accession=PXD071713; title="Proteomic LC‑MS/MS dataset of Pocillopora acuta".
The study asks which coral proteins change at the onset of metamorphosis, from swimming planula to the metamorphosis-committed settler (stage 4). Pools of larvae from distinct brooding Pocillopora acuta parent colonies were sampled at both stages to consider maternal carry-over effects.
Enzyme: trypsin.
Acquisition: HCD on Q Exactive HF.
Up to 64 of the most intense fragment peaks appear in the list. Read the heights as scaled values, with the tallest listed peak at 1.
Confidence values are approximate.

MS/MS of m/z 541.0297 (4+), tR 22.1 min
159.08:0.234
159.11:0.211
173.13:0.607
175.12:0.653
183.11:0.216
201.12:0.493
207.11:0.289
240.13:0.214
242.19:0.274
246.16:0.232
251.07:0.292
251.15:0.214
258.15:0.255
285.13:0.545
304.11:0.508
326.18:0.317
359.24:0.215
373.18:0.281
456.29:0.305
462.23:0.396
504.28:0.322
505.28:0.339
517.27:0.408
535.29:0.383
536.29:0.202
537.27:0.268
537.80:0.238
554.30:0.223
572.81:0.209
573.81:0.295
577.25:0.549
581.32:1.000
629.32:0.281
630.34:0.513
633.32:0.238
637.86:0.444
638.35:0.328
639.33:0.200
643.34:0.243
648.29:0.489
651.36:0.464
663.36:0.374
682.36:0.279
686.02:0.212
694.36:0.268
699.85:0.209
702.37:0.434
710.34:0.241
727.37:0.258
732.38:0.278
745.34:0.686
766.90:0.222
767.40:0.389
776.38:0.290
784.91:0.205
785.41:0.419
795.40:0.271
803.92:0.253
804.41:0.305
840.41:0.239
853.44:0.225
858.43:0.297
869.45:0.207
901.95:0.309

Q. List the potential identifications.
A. SAVTSFDQSQLKHVETQQK, probability 99%

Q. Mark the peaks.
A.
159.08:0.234 b2
159.11:0.211 unknown
173.13:0.607 unknown
175.12:0.653 unknown
183.11:0.216 unknown
201.12:0.493 unknown
207.11:0.289 unknown
240.13:0.214 b3-18
242.19:0.274 unknown
246.16:0.232 unknown
251.07:0.292 unknown
251.15:0.214 unknown
258.15:0.255 b3
285.13:0.545 unknown
304.11:0.508 unknown
326.18:0.317 unknown
359.24:0.215 unknown
373.18:0.281 unknown
456.29:0.305 unknown
462.23:0.396 unknown
504.28:0.322 y4
505.28:0.339 unknown
517.27:0.408 unknown
535.29:0.383 unknown
536.29:0.202 unknown
537.27:0.268 unknown
537.80:0.238 unknown
554.30:0.223 unknown
572.81:0.209 unknown
573.81:0.295 unknown
577.25:0.549 unknown
581.32:1.000 unknown
629.32:0.281 unknown
630.34:0.513 unknown
633.32:0.238 y5
637.86:0.444 unknown
638.35:0.328 unknown
639.33:0.200 unknown
643.34:0.243 unknown
648.29:0.489 unknown
651.36:0.464 unknown
663.36:0.374 y11(2+)
682.36:0.279 unknown
686.02:0.212 unknown
694.36:0.268 unknown
699.85:0.209 unknown
702.37:0.434 unknown
710.34:0.241 unknown
727.37:0.258 unknown
732.38:0.278 y6
745.34:0.686 unknown
766.90:0.222 unknown
767.40:0.389 unknown
776.38:0.290 y13-17(2+)
784.91:0.205 y13(2+)
785.41:0.419 unknown
795.40:0.271 unknown
803.92:0.253 unknown
804.41:0.305 unknown
840.41:0.239 unknown
853.44:0.225 unknown
858.43:0.297 y14(2+)
869.45:0.207 y7
901.95:0.309 y15(2+)